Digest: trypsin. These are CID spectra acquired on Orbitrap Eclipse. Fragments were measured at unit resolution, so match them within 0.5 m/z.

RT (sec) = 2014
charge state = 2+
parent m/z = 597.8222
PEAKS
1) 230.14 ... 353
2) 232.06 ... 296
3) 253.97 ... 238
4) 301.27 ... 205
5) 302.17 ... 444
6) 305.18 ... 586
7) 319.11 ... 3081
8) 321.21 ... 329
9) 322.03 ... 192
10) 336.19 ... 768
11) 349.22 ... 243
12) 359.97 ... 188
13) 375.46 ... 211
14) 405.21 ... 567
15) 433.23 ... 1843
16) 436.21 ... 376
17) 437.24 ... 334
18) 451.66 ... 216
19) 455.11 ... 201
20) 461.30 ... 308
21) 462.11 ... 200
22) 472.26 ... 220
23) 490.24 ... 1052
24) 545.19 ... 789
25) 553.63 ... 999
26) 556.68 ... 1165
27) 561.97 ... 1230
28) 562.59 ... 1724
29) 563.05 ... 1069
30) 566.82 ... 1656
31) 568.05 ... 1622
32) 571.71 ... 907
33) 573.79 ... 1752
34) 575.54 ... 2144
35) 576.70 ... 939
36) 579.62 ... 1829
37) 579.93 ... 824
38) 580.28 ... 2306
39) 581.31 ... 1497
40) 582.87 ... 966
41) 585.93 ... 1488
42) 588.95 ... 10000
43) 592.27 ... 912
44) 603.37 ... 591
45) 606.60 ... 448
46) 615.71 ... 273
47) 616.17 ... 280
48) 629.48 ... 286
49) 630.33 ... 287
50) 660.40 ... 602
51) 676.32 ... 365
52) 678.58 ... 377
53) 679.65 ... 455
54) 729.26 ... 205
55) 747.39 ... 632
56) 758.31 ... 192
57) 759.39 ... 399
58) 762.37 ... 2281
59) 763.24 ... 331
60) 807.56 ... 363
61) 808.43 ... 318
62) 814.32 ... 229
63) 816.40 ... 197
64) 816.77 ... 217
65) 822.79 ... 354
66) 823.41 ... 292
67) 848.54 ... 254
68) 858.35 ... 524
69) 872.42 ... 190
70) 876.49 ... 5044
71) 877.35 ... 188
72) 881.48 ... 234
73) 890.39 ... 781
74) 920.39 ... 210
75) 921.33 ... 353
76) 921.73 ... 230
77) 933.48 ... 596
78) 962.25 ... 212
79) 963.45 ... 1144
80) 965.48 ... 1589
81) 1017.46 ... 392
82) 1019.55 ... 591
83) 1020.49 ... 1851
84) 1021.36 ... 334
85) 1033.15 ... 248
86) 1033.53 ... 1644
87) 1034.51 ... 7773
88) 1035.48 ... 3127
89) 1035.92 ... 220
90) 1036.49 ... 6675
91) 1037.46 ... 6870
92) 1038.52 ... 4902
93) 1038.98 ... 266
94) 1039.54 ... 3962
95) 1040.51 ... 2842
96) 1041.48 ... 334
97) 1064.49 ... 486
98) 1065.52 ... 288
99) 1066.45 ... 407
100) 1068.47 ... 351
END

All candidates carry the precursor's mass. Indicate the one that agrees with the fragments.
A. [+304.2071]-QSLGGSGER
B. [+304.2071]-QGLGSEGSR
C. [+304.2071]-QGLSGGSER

Candidate B. b and y ion matches: 5 for A, 11 for B and 7 for C.

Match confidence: confident
Annotation: {"y3": 319.11, "a1": 405.21, "b1": 433.23, "b2-H2O": 472.26, "b2": 490.24, "parent-H2O(2+)": 588.95, "y6": 592.27, "b3": 603.37, "b4": 660.40, "b5": 747.39, "y8": 762.37, "y8 13C": 763.24, "b6-H2O": 858.35, "b6": 876.49, "b6 13C": 877.35, "b7": 933.48, "b8": 1020.49, "b8 13C": 1021.36}